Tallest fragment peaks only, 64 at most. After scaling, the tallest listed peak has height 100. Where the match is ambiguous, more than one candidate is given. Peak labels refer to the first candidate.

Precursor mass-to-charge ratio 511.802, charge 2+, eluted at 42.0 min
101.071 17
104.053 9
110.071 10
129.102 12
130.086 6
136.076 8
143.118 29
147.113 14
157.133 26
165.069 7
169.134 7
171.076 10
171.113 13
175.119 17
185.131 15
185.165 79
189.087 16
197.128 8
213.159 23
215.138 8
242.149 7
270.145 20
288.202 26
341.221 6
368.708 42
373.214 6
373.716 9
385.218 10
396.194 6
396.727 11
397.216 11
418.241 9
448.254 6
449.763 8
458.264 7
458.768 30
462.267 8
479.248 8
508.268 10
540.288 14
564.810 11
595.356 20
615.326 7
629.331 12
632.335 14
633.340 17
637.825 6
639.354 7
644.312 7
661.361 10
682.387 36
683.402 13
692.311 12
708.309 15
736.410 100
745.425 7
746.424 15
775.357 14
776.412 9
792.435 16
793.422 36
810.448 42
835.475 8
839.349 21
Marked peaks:
- 101.071: immonium Q
- 110.071: immonium H
- 129.102: y_1-H2O
- 130.086: y_1-NH3
- 147.113: y_1
- 185.165: a_2
- 213.159: b_2
- 341.221: b_3
- 385.218: y_3
- 397.216: y_7-NH3²⁺
- 462.267: y_8²⁺
- 595.356: y_5
- 682.387: y_6
- 792.435: y_7-H2O
- 793.422: y_7-NH3
- 810.448: y_7
Peptide: VIQSPLHTK (near certain, 99%)
PTMs: none; Calculated monoisotopic mass: 1021.5920 Da; Explained intensity: 33%; Cleavages seen: 6 of 8; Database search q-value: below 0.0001; Measured neutral mass: 1021.589 Da
Likely interfering peptide: STVPVHDIR, 2+, precursor 512.28. Ions: y_1 175.119, b_2 189.087, y_2 288.202, y_4 540.288, y_5 639.354, y_6 736.410, y_7 835.475

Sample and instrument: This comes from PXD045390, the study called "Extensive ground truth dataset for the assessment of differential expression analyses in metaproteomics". The protein sample was treated with trypsin for digestion. Spectra from Orbitrap Exploris 480, fragmentation method HCD.